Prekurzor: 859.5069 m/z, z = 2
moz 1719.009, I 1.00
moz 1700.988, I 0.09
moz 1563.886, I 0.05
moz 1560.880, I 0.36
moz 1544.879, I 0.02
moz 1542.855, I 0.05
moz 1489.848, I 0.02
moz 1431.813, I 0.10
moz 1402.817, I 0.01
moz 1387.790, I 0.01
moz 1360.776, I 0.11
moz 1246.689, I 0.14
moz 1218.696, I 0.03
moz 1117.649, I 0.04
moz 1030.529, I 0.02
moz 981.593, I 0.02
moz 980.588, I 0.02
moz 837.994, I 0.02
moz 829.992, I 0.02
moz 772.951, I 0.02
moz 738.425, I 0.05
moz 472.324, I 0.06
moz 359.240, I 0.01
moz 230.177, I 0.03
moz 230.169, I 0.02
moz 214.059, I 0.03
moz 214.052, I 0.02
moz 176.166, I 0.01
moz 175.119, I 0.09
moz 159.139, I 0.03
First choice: [+229.1629]-TK[+229.1629]YEHELALR
Confidence in the match: 99%
PTMs: a TMT 6/10/11-plex tag on the N-terminus and a TMT 6/10/11-plex tag on K2; Error: +3.7 ppm; Explained intensity: 21%; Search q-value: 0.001; Protein's organism: Homo sapiens; Precursor neutral mass: 1716.999 Da; Residues whose order the peaks leave open: Y3-E4, A8-L9
Identified fragments:
moz 1719.009, I 1.00, ion none
moz 1700.988, I 0.09, ion none
moz 1563.886, I 0.05, ion none
moz 1560.880, I 0.36, ion none
moz 1544.879, I 0.02, ion none
moz 1542.855, I 0.05, ion none
moz 1489.848, I 0.02, ion none
moz 1431.813, I 0.10, ion none
moz 1402.817, I 0.01, ion none
moz 1387.790, I 0.01, ion y9
moz 1360.776, I 0.11, ion none
moz 1246.689, I 0.14, ion b6
moz 1218.696, I 0.03, ion a6
moz 1117.649, I 0.04, ion b5
moz 1030.529, I 0.02, ion y8
moz 981.593, I 0.02, ion b4 iso1
moz 980.588, I 0.02, ion b4
moz 837.994, I 0.02, ion none
moz 829.992, I 0.02, ion none
moz 772.951, I 0.02, ion none
moz 738.425, I 0.05, ion y6
moz 472.324, I 0.06, ion y4
moz 359.240, I 0.01, ion y3
moz 230.177, I 0.03, ion none
moz 230.169, I 0.02, ion intact tag
moz 214.059, I 0.03, ion none
moz 214.052, I 0.02, ion none
moz 176.166, I 0.01, ion none
moz 175.119, I 0.09, ion y1
moz 159.139, I 0.03, ion none

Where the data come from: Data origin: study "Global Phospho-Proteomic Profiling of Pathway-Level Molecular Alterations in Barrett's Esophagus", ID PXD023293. The sample originates from Homo sapiens. Experimental condition: material: esophageal biopsy; multiplexed: Barrett's esophagus, paired adjacent normal and non-Barrett's control biopsies. Digestion enzyme: trypsin. Spectrometer: Q Exactive HF-X. The peak lists were processed by MaxQuant, which moves fragments of known charge to their 1+ m/z.